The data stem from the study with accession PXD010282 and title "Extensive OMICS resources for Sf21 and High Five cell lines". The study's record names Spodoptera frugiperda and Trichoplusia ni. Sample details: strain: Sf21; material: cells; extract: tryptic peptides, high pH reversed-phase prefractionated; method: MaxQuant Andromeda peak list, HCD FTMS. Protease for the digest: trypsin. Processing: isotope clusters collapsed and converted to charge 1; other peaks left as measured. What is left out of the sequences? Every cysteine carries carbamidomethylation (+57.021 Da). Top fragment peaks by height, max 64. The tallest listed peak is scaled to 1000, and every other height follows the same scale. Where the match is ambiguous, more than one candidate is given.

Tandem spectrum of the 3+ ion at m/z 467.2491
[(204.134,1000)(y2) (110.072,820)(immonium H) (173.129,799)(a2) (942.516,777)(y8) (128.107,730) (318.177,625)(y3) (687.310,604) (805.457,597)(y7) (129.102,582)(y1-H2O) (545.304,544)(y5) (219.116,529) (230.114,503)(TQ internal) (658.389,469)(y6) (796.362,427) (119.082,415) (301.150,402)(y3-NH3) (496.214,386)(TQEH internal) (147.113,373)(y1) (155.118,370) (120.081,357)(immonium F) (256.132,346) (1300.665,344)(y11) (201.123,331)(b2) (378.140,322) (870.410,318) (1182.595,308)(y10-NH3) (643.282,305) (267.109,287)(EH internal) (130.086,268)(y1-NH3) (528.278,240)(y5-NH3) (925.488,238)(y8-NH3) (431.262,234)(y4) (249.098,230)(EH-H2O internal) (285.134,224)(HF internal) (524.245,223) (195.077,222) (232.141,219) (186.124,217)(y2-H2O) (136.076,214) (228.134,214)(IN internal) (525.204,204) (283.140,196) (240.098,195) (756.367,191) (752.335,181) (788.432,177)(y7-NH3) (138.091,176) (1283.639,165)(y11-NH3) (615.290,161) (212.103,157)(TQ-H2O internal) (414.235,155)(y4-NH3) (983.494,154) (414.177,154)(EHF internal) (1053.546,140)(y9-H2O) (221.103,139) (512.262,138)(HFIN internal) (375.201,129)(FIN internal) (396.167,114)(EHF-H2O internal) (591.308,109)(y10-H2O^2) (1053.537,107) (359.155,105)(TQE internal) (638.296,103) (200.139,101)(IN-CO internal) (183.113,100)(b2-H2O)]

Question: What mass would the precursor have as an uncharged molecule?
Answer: 1398.725 Da, i.e. (m/z − 1.00728) × 3.

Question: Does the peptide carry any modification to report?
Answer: No, there is none to report.

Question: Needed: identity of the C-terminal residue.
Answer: Lysine (K)

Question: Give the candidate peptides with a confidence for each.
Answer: VTQEHFINLNGK, confident

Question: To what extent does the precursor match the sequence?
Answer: Taking 467.2491 as the calculated m/z, the error equals -0.1 ppm.

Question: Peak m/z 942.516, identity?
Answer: That peak, m/z 942.516, is y8: the last 8 residues (HFINLNGK), charge 1+.

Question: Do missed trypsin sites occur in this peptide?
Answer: No site was missed.